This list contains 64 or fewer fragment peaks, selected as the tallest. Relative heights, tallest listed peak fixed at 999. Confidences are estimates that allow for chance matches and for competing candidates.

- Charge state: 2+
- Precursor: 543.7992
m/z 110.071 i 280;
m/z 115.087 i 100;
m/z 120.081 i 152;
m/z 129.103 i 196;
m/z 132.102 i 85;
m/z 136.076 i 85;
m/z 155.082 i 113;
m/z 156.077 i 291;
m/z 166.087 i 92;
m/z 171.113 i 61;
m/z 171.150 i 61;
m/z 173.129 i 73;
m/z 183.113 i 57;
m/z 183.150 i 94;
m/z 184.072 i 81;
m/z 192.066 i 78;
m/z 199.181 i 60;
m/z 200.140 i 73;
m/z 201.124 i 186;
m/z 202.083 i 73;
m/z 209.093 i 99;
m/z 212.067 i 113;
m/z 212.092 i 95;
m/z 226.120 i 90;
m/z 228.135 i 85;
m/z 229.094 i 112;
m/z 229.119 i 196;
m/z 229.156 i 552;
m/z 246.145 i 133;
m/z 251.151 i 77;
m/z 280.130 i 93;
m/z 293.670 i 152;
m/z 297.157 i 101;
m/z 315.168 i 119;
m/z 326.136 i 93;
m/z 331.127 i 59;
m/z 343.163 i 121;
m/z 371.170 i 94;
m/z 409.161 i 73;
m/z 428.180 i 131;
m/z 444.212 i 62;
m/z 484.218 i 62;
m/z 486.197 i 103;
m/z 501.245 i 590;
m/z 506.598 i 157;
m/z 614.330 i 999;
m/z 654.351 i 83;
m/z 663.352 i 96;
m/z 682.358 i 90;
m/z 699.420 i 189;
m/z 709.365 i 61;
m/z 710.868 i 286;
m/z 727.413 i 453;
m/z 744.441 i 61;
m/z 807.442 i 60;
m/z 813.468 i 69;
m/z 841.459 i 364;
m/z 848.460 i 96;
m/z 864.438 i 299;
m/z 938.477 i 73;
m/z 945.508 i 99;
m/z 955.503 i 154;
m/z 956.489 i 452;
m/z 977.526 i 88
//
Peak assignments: y1 +L at 132.10; y2 +N at 246.15; b4 at 501.25; b5 +L at 614.33; b6 +I at 727.41; b7 +N at 841.46; b8 +N at 955.50; y2-H2O at 228.14; y2-NH3 at 229.12; y3-NH3 at 343.16; b4-NH3 at 484.22; b8-NH3 at 938.48; a6 at 699.42; a7 at 813.47
Likeliest peptide: TRQDLINNL
P(correct): 90%
Competing matches: SREQLINNL (confidence 10%)
The fragments do not clearly separate these candidates.
Modifications: none | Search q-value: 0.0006 | Observed mass: 1085.584 Da

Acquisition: Derived from Caenorhabditis elegans. Recorded for this sample: strain: syp-4::ha(ie29); gfp::cosa-1(meIs8); genotype: HA-tagged SYP-4, GFP-tagged COSA-1; material: meiotic nuclei from germline; time: young adult (48 hours after L1); medium: peptone-enriched nematode growth medium with E. coli OP50; treatment: bait: anti-HA antibody (SYP-4::HA); extract: anti-HA immunoprecipitation, in-gel digestion. Digested with chymotrypsin.